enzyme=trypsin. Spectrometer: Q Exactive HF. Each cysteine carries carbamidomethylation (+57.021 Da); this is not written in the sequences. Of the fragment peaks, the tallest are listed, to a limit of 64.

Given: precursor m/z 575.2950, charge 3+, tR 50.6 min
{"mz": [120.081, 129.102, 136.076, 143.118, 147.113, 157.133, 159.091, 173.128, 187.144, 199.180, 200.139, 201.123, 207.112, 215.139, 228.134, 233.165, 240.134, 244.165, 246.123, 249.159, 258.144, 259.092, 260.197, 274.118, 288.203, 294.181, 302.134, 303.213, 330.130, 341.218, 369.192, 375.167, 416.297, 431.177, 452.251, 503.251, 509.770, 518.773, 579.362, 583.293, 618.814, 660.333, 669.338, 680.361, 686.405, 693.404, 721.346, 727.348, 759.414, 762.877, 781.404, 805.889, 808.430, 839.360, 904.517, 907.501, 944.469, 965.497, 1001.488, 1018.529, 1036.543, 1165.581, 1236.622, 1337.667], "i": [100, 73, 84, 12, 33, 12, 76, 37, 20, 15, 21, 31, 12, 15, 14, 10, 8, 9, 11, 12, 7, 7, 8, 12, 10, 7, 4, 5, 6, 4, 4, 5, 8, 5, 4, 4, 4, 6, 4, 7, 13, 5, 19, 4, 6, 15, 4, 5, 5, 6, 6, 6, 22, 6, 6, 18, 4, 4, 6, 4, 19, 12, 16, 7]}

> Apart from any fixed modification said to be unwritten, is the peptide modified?
Nope.

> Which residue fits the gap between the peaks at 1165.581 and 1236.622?
The peaks are 71.041 apart, matching alanine (A) with residue mass 71.037.

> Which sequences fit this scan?
LSWTAEEVDNYLKR [99%]

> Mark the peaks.
imm(Y) at 136.076; imm(W) at 159.091; a2 at 173.128; y3-NH3++ at 200.139; b2 at 201.123; internal-SW-CO at 246.123; internal-EE at 259.092; internal-SW at 274.118; internal-TAE at 302.134; y2 at 303.213; internal-AEE at 330.130; b3-H2O at 369.192; internal-SWT at 375.167; y3 at 416.297; internal-TAEE at 431.177; y8-H2O++ at 509.770; y8++ at 518.773; y4 at 579.362; y9++ at 583.293; y10++ at 618.814; y11-H2O++ at 660.333; y11++ at 669.338; y5 at 693.404; y13++ at 805.889; y6 at 808.430; y7 at 907.501; y8-H2O at 1018.529; y8 at 1036.543; y9 at 1165.581; y10 at 1236.622; y11 at 1337.667

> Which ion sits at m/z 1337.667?
The peak at m/z 1337.667 is the ion y11, which here means the last 11 residues (TAEEVDNYLKR), charge 1+.